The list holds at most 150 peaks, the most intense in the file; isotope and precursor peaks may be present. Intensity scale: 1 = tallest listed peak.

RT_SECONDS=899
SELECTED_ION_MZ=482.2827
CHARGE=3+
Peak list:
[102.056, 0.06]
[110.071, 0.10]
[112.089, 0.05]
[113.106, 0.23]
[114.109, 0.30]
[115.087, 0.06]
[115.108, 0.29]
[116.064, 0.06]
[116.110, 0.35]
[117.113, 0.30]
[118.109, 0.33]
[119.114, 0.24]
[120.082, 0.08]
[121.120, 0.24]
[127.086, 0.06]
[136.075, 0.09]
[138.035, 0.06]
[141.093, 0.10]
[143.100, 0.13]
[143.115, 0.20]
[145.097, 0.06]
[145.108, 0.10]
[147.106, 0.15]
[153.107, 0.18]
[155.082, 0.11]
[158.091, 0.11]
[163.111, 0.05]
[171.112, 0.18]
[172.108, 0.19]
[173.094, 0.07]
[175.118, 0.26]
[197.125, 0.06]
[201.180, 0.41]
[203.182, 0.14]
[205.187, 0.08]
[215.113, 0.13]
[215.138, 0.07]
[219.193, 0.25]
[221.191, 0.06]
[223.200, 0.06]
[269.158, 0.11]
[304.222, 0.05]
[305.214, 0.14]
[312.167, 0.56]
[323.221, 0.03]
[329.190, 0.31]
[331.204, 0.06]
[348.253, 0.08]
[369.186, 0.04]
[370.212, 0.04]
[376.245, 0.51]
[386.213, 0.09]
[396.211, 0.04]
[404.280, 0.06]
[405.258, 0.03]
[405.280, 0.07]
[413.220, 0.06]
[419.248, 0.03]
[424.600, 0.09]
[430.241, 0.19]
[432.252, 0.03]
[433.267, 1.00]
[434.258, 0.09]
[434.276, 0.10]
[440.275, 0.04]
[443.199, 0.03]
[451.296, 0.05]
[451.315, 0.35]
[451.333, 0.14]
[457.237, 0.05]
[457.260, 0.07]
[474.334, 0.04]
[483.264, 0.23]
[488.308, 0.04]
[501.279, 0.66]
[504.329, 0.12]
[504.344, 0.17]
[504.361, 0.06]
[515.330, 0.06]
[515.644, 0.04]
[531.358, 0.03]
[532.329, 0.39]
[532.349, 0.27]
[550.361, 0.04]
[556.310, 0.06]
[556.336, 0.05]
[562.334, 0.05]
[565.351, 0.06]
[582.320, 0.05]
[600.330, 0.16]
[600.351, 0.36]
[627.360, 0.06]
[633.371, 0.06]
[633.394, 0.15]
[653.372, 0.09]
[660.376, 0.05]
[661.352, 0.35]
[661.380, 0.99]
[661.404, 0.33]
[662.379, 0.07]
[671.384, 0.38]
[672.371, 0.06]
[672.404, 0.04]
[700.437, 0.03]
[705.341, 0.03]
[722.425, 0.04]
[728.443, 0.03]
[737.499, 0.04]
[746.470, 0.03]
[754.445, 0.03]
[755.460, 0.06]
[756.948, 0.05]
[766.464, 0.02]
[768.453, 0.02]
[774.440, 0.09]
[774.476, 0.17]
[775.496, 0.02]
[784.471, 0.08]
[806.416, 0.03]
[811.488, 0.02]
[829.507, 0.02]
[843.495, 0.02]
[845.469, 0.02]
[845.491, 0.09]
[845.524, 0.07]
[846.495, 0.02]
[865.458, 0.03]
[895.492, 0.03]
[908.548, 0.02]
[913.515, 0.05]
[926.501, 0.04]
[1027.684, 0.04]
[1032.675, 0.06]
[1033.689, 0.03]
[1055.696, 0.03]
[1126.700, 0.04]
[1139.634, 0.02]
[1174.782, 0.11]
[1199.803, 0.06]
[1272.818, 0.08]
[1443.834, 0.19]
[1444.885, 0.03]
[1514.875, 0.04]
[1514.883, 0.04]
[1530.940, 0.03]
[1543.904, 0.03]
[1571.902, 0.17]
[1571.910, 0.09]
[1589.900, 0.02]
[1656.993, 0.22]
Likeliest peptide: [+304.2054]-AGVEIAVATPGR (confidence 99%)
Mods: an iTRAQ 8-plex tag on the N-terminus
Calculated monoisotopic mass: 1443.8352 Da
Backbone bonds with an ion: 10 of 11
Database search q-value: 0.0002
Precursor neutral mass: 1443.826 Da
Peak identities:
102.056: imm. E
113.106: reporter ion
114.109: reporter ion
115.108: reporter ion
116.110: reporter ion
117.113: reporter ion
118.109: reporter ion
119.114: reporter ion
121.120: reporter ion
127.086: internal-PG-CO
145.097: internal-AT-CO
155.082: internal-PG
158.091: y1-NH3
171.112: internal-AV
173.094: internal-AT
175.118: y1
215.113: y2-NH3
305.214: whole tag
312.167: y3-NH3
329.190: y3
348.253: a1
376.245: b1
405.280: a2
413.220: y4-NH3
430.241: y4
433.267: b2
457.260: y9^2
501.279: y5
504.344: a3
532.349: b3
600.351: y6
653.372: y7-H2O
661.380: b4
662.379: b4+i
671.384: y7
746.470: a5
766.464: y8-H2O
774.476: b5
784.471: y8
845.491: b6
846.495: b6+i
895.492: y9-H2O
913.515: y9

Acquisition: Source organism: Arachis hypogaea. Conditions of this sample: run type: fraction series; material: shell; extract: high-pH reversed-phase peptide fraction; itraq channels: mixed treatment conditions. The protease used was trypsin. Acquisition was done on TripleTOF 5600.